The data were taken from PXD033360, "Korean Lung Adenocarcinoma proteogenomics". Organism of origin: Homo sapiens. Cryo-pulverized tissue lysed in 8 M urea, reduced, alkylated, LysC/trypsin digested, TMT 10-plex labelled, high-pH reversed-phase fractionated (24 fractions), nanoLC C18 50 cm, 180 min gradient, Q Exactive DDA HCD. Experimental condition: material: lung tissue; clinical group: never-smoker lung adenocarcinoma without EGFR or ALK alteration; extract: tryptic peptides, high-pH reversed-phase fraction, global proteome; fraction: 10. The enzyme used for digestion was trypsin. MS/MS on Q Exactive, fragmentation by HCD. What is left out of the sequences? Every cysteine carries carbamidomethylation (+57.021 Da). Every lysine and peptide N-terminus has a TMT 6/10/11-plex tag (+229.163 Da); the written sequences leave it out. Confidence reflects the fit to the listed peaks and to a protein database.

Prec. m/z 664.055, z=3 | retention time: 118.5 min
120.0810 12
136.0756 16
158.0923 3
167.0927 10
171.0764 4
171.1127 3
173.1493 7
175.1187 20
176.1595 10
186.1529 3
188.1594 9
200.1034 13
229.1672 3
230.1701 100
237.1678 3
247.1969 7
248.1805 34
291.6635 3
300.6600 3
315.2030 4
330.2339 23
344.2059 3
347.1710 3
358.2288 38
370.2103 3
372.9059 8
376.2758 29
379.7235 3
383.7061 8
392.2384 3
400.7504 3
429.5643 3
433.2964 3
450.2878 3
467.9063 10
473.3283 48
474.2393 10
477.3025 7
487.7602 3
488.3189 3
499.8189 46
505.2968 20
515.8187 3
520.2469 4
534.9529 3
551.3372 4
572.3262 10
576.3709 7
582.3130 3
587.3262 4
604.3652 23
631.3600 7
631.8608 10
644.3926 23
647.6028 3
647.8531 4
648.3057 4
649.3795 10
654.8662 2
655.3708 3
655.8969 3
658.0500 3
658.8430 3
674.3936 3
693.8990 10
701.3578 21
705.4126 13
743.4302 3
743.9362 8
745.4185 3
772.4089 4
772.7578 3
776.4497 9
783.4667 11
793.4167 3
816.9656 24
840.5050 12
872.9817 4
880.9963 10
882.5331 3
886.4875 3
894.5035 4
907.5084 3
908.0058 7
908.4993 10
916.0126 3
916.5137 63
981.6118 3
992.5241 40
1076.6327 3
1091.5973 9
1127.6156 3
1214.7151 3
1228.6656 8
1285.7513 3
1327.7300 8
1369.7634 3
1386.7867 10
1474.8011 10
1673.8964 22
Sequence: QFVTATDVVRGNPK, probability 0.99
Bond coverage: 11 of 13
Order taken from the database: T6-D7, G11-N12
Peak identities: Imm-F = 120.0810, intact tag = 230.1701, y2++ = 237.1678, a1 = 330.2339, b1 = 358.2288, y1 = 376.2758, y5-NH3++ = 392.2384, y5++ = 400.7504, y6++ = 450.2878, y2 = 473.3283, a2 = 477.3025, y7++ = 499.8189, b2 = 505.2968, a3 = 576.3709, b3 = 604.3652, y4 = 644.3926, precursor-H2O+++ = 658.0500, y11++ = 693.8990, b4 = 705.4126, y12++ = 743.4302, b5 = 776.4497, y5-NH3 = 783.4667, y13++ = 816.9656, y6-NH3 = 882.5331, y7-NH3 = 981.6118, b7 = 992.5241, b8 = 1091.5973, y9 = 1214.7151, y10 = 1285.7513, y11-NH3 = 1369.7634, y11 = 1386.7867